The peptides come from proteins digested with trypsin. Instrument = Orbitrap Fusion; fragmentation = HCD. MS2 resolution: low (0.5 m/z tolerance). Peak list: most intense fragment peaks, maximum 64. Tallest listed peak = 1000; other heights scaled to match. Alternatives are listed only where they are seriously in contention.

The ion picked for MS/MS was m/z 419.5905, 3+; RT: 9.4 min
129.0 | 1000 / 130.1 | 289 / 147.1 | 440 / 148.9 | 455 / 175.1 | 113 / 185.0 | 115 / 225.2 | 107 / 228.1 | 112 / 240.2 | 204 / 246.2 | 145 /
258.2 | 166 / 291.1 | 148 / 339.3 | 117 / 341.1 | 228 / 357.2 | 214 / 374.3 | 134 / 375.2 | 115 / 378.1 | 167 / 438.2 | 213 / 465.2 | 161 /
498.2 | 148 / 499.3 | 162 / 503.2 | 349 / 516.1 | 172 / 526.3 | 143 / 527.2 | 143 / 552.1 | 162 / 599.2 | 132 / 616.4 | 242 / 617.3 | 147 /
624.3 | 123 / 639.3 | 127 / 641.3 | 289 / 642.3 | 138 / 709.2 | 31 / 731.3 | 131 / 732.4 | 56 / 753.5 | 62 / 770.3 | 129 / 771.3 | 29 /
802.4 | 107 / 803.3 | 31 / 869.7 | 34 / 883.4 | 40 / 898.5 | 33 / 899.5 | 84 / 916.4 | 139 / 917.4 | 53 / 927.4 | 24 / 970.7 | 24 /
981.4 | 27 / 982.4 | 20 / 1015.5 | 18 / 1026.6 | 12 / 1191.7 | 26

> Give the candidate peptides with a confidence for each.
KLVNADIEKVK (0.85) / KLVNADLEKVK (0.10)
The sequence fits with Ile and with Leu.

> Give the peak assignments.
129.0 (y1-H2O); 147.1 (y1); 225.2 (b2-NH3); 228.1 (y2-H2O or b4^2); 246.2 (y2); 339.3 (y9^3); 341.1 (b3); 357.2 (y3-NH3 or y6-H2O^2); 374.3 (y3); 378.1 (b7^2); 438.2 (b4-NH3); 499.3 (y9-H2O^2); 503.2 (y4); 526.3 (b5); 616.4 (y5); 624.3 (b6-NH3); 641.3 (b6); 642.3 (b6 iso1); 731.3 (y6); 732.4 (y6 iso1); 802.4 (y7); 803.3 (y7 iso1); 883.4 (b8); 898.5 (y8-H2O); 899.5 (y8-NH3); 916.4 (y8); 917.4 (y8 iso1); 1015.5 (y9)

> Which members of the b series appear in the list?
b3, b5, b6, b7 and b8.